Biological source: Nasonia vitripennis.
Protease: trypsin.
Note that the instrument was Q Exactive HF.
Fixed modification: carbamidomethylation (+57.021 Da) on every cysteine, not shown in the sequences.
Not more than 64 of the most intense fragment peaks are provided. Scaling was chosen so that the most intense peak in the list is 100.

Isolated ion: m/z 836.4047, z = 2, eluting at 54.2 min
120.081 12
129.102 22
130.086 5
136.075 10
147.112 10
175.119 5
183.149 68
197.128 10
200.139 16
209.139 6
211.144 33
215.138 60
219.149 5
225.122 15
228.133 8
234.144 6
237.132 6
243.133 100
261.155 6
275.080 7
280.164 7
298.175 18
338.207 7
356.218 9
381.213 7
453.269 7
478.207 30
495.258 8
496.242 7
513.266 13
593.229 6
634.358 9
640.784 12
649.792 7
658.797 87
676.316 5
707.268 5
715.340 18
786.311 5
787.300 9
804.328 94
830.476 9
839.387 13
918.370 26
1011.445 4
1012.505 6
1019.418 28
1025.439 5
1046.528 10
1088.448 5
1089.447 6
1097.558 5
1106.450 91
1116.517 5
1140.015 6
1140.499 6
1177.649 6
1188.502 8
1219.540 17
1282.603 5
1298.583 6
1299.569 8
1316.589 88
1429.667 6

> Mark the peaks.
147.112 [y1+ +K], 261.155 [y2+ +N], 478.207 [y4+ +GC], 593.229 [y5+ +D], 804.328 [y7+ +PN], 918.370 [y8+ +N], 1019.418 [y9+ +T], 1106.450 [y10+ +S], 1219.540 [y11+ +I], 1316.589 [y12+ +P], 658.797 [y12++], 1429.667 [y13+ +L], 715.340 [y13++], 243.133 [b2+ +EL], 356.218 [b3+ +L], 453.269 [b4+ +P], 129.102 [y1-H2O+], 130.086 [y1-NH3+], 786.311 [y7-H2O+], 787.300 [y7-NH3+], 1088.448 [y10-H2O+], 1298.583 [y12-H2O+], 1299.569 [y12-NH3+], 649.792 [y12-H2O++], 225.122 [b2-H2O+], 338.207 [b3-H2O+], 215.138 [a2+], 183.149 [internal LP-CO], 211.144 [internal LP], 275.080 [internal CN], 280.164 [internal PIS-H2O], 298.175 [internal PIS], 513.266 [internal PISTN], 1089.447 [y10-H2O+ 13C]

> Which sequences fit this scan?
ELLPISTNPNDGCNK - 0.99

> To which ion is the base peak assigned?
m/z 243.133 corresponds to b2+, i.e. the first 2 residues (EL), charge 1+.